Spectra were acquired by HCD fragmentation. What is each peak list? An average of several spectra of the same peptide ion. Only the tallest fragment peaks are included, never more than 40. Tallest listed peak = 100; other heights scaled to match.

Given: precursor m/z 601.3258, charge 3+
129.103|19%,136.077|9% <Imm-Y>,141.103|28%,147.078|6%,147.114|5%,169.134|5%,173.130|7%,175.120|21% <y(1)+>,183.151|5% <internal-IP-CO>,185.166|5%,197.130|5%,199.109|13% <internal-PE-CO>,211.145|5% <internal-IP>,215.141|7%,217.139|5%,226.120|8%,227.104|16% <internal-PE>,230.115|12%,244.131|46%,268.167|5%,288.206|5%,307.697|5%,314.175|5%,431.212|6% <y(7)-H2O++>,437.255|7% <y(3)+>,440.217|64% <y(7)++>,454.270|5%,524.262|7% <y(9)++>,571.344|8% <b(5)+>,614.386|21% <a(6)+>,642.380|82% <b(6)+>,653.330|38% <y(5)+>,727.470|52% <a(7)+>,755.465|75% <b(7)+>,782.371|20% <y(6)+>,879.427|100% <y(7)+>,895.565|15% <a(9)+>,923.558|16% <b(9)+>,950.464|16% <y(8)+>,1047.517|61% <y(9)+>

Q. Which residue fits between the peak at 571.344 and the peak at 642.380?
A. A residue mass of 71.037, that of alanine (A), matches the observed gap of 71.036.

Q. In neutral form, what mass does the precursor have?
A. Subtract 1.00728 from the m/z and multiply the result by 3: 1800.956 Da.

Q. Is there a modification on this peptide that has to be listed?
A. No.

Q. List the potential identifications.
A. LRGLMAIPAPESEYVR
P(correct): 99%

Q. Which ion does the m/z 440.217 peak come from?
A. The annotation at m/z 440.217 is y(7)++, which stands for the last 7 residues (PESEYVR), charge 2+.

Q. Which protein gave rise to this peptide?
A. Pyridoxal phosphate homeostasis protein (yggS, P67080), residues 160 to 175.